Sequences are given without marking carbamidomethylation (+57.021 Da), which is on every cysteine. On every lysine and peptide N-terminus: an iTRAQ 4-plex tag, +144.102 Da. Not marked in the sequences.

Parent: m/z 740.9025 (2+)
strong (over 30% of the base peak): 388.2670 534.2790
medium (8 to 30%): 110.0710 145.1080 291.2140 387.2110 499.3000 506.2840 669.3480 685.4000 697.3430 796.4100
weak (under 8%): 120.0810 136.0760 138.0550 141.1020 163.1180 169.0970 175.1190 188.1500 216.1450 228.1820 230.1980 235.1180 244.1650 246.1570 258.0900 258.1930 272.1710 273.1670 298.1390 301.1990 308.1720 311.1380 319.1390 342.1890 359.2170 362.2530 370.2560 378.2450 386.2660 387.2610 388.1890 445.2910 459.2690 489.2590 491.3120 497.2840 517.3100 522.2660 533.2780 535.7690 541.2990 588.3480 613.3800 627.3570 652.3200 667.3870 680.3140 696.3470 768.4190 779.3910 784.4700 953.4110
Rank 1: AGNFYVPAEPK
ID confidence: secure
Formula: C64[13C]6H105N15[15N]2O18
Intensity explained: 81%
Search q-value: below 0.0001
Annotation:
120.08 → imm(F)
136.08 → imm(Y)
141.10 → int. PA-28
145.11 → intact tag
169.10 → int. PA
188.15 → a1
216.15 → b1
273.17 → b2
291.21 → y1
298.14 → int. PAE
311.14 → int. FY
319.14 → int. GNF
359.22 → a3
370.26 → y2-18
387.21 → b3
388.27 → y2
499.30 → y3-18
506.28 → a4
517.31 → y3
534.28 → b4
588.35 → y4
667.39 → y5-18
669.35 → a5
680.31 → b5-17
685.40 → y5
697.34 → b5
768.42 → a6
779.39 → b6-17
784.47 → y6
796.41 → b6

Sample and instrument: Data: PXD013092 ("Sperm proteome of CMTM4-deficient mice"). Sample from Mus musculus. Sample conditions: material: sperm; itraq mix: Cmtm4 knockout and wild type. Enzymatic digestion was performed using trypsin. Mass spectrometer used: Q Exactive.